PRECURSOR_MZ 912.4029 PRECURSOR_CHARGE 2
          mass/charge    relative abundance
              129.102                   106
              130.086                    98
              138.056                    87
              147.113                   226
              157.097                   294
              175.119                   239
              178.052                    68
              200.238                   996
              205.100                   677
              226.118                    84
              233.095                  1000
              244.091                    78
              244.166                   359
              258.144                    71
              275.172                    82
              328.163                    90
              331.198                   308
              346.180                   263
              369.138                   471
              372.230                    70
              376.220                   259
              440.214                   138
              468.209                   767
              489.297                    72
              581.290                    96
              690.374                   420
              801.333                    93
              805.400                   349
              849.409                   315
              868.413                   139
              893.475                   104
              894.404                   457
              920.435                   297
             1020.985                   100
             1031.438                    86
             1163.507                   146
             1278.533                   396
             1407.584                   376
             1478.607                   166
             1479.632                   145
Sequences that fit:
1. TMIAEDNEDDGGSLTQK: 0.99
Calculated monoisotopic mass: 1822.7891 Da; Precursor error: +1.2 ppm; Bond coverage: 12 of 16; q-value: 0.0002; Order not shown by the fragments: T1-M2, N7-E8, G11-S13
Peak labels:
y1-H2O: 129.102
y1-NH3: 130.086
y1: 147.113
a2: 205.100
b2: 233.095
internal-NE: 244.091
y2-NH3: 258.144
y2: 275.172
b3-H2O: 328.163
b3: 346.180
y3: 376.220
y4: 489.297
y7: 690.374
y8: 805.400
y9: 920.435
y11: 1163.507
y12: 1278.533
y13: 1407.584
y14: 1478.607

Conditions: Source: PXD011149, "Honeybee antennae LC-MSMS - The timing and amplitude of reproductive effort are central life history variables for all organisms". The sample was sourced from Apis mellifera. Nurse bee antennae homogenized in liquid nitrogen, urea/thiourea/CHAPS lysis, trypsin digestion, high pH reversed-phase fractionation into 7 fractions; nano-LC-MS/MS on Q Exactive HF with EASY-nLC 1200; label-free quantification in PEAKS. The proteins had been digested by trypsin.